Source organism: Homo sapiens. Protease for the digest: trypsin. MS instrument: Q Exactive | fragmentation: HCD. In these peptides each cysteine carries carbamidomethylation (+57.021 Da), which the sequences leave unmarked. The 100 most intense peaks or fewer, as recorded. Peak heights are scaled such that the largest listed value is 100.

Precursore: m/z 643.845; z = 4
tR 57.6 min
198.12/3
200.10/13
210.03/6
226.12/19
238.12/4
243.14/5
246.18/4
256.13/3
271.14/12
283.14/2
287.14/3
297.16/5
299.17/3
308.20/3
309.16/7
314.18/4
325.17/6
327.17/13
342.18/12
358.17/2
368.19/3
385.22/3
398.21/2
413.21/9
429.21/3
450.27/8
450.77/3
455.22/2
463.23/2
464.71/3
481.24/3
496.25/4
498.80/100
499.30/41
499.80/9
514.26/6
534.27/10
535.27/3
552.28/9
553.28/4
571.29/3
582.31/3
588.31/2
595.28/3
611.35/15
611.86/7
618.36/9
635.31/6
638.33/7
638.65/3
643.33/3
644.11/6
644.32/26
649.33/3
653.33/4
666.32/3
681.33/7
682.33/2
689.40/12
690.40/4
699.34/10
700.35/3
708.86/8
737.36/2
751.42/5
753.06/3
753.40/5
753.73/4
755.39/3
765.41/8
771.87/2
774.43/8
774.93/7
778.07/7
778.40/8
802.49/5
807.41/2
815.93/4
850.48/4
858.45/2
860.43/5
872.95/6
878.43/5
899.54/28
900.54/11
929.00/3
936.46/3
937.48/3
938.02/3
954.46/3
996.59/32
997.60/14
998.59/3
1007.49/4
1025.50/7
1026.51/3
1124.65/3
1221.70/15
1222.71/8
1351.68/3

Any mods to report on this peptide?
Nope.

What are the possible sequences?
GAAAAATGQPGTAPAGTPGAPPLAGMAIVK
Probability correct: 0.99

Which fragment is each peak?
198.12 [int(QP-28)] | 200.10 [b3] | 226.12 [int(QP)] | 238.12 [int(PGT-18)] | 243.14 [a4] | 246.18 [y2] | 256.13 [int(PGT)] | 271.14 [b4] | 287.14 [int(TGQ)] | 308.20 [int(PPL)] | 314.18 [a5] | 327.17 [int(PGTA)] | 342.18 [b5] | 358.17 [int(ATGQ)] | 385.22 [a6] | 413.21 [b6] | 450.27 [y9(2+)] | 450.77 [y9(2+) iso1] | 481.24 [int(PAGTPG)] | 496.25 [b7-18] | 498.80 [y10(2+)] | 499.30 [y10(2+) iso1] | 499.80 [y10(2+) iso2] | 514.26 [b7] | 571.29 [b8] | 611.35 [y13(2+)] | 611.86 [y13(2+) iso1] | 618.36 [y6] | 681.33 [b9-18] | 682.33 [b9-18 iso1] | 689.40 [y7] | 690.40 [y7 iso1] | 699.34 [b9] | 700.35 [b9 iso1] | 774.43 [y17(2+)] | 774.93 [y17(2+) iso1] | 802.49 [y8] | 899.54 [y9] | 900.54 [y9 iso1] | 929.00 [y21-17(2+)] | 954.46 [b12] | 996.59 [y10] | 997.60 [y10 iso1] | 998.59 [y10 iso2] | 1007.49 [b13-18] | 1025.50 [b13] | 1026.51 [b13 iso1] | 1124.65 [y12] | 1221.70 [y13] | 1222.71 [y13 iso1]

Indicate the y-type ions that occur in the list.
y2, y6, y7, y8, y9, y10, y12, y13 and y17.

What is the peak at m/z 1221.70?
m/z 1221.70 corresponds to y13, i.e. the last 13 residues (PGAPPLAGMAIVK), charge 1+.

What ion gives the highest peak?
The m/z 498.80 peak is y10(2+), meaning the last 10 residues (PPLAGMAIVK), charge 2+.